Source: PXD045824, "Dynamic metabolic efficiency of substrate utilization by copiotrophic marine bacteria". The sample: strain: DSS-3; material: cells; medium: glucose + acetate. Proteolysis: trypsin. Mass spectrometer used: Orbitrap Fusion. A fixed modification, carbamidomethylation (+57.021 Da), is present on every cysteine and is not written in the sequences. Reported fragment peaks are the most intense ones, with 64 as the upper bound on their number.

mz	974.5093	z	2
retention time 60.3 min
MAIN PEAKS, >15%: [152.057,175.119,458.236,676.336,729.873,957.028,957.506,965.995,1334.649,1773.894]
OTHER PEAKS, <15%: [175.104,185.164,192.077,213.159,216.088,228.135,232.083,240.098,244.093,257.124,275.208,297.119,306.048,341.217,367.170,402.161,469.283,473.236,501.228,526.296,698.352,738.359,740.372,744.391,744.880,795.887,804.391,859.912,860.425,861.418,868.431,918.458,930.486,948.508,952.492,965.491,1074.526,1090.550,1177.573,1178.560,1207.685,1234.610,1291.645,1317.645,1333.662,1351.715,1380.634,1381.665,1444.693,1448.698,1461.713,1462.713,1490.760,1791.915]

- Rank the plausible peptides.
  IVQQGAPYNVYTRPADR
Confidence in the match: 99%
Other contenders: none

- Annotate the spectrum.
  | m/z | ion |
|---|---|
| 175.119 | y1 |
| 458.236 | y4 |
| 676.336 | y11^2 |
| 740.372 | y13^2 |
| 804.391 | y14^2 |
| 868.431 | y15^2 |
| 213.159 | b2 |
| 341.217 | b3 |
| 469.283 | b4 |
| 526.296 | b5 |
| 1334.649 | b12 |
| 1490.760 | b13 |
| 1773.894 | b16 |
| 698.352 | y6-17 |
| 860.425 | y7-18 |
| 861.418 | y7-17 |
| 1074.526 | y9-17 |
| 1333.662 | y11-18 |
| 1461.713 | y13-18 |
| 1462.713 | y13-17 |
| 795.887 | y14-17^2 |
| 859.912 | y15-17^2 |
| 1317.645 | b12-17 |
| 185.164 | a2 |
| 965.491 | precursor-18^2 |
| 965.995 | precursor-17^2 |
| 228.135 | int. VQ |
| 257.124 | int. QQ |

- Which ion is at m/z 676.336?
  Ion y11^2 is the peak at m/z 676.336: the last 11 residues (PYNVYTRPADR), charge 2+.

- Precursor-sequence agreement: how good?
  m/z (calc) = 974.5054; error = +4.0 ppm.

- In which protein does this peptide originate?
  Iron ABC transporter, ATP-binding protein, putative (SPO2689, Q5LQ07, Ruegeria pomeroyi), residues 219 to 235.

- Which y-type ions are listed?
  y1, y4, y11, y13, y14 and y15.